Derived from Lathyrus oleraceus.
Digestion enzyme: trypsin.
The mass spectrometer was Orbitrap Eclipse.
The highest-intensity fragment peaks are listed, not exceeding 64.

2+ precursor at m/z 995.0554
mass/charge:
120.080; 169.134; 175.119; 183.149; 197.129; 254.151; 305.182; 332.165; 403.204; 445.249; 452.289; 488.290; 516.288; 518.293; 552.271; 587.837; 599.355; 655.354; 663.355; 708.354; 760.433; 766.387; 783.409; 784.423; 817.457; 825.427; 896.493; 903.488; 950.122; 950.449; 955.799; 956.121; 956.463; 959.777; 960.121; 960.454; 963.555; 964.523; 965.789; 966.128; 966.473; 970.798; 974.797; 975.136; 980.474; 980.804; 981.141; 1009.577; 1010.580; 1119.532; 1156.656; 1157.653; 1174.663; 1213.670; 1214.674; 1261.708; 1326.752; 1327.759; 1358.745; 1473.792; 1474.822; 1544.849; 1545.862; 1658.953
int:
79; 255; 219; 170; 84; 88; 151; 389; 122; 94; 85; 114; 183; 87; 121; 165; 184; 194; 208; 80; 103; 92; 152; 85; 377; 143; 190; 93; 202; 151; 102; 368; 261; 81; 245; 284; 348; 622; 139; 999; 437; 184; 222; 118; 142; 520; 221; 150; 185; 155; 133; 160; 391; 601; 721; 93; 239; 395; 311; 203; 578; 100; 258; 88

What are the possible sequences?
* LAM[Oxidation]LAFLGFIIQHNVTGK	99%

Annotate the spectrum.
mz,ion
120.08,imm F
305.18,y3
332.17,b3
403.20,internal AM[Oxidation]LA
445.25,b4
452.29,b5-CH4SO
488.29,a5
516.29,b5
518.29,y5
599.36,b6-CH4SO
655.35,y6
663.36,b6
766.39,y7-NH3
783.41,y7
784.42,b14-H2O++
896.49,y8
1009.58,y9
1010.58,y9 isotope
1156.66,y10
1157.65,y10 isotope
1213.67,y11
1214.67,y11 isotope
1326.75,y12
1544.85,y14

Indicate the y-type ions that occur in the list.
y3, y5, y6, y7, y8, y9, y10, y11, y12 and y14.

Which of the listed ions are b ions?
b3, b4, b5 and b6.